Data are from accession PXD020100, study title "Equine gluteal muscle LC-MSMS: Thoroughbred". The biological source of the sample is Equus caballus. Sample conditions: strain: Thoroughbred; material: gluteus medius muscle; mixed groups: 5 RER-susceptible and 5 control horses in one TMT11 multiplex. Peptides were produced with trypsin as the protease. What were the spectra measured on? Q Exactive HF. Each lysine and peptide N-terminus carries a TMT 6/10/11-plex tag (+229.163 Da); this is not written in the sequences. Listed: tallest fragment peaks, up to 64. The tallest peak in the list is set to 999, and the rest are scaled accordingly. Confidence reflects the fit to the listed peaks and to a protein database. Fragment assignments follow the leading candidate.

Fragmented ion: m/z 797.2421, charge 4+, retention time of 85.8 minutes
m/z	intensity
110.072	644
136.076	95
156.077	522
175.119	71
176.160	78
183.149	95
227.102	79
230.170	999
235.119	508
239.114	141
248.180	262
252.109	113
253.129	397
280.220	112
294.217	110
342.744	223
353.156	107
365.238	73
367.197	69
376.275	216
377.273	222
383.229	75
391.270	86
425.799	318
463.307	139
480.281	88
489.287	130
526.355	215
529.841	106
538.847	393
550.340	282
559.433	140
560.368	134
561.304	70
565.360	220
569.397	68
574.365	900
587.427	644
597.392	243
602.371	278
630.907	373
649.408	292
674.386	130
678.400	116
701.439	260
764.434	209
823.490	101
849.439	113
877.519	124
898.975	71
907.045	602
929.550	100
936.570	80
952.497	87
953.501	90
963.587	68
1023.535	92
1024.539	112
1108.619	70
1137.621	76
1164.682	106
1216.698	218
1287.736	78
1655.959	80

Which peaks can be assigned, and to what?
376.275 [y1 +K], 463.307 [y2 +S], 550.340 [y3 +S], 649.408 [y4 +V], 764.434 [y5 +D], 877.519 [y6 +I], 1216.698 [y9 +PEI], 1287.736 [y10 +A], 907.045 [y13^2 +PAK], 963.587 [y14^2 +I], 587.427 [b1 +K], 294.217 [b1^2], 342.744 [b2^2 +P], 391.270 [b3^2 +P], 538.847 [b6^2 +PPT], 574.365 [b7^2 +A], 630.907 [b8^2 +L], 529.841 [b6-18^2], 565.360 [b7-18^2], 559.433 [a1], 227.102 [int. PE], 367.197 [int. PPTA], 383.229 [int. PTAL], 480.281 [int. PPTAL], 526.355 [int. PAK], 561.304 [int. PPPPTA], 597.392 [int. PAKA], 823.490 [int. PAKAPE], 230.170 [cleaved tag]

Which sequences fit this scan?
KPPPPTALIPAKAPEIIDVSSK
Assignment confidence: confident
Alternatives: none

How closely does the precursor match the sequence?
Calculation gives m/z 797.2475, hence an error of -6.8 ppm.

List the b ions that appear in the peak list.
b1, b2, b3, b6, b7 and b8.